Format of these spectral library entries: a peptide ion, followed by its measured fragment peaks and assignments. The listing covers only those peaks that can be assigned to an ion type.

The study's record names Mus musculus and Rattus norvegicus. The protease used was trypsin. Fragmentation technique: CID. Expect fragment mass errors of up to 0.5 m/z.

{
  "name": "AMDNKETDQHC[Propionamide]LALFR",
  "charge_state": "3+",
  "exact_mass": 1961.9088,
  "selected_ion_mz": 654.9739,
  "data": [[506.35, 402, "y4"], [529.73, 264, "y8++"], [587.64, 468, "y9++ or y14+++"], [619.39, 687, "y5"], [620.49, 271, "y5 isotope"], [702.59, 431, "y11++"], [765.04, 181, "b13++"], [793.47, 920, "y6"], [794.47, 251, "y6 isotope"], [821.38, 202, "b14++"], [823.61, 329, "y13++"], [881.12, 999, "y14++"], [905.41, 360, "b8"], [930.56, 224, "y7"]]
}
How sure: 0.90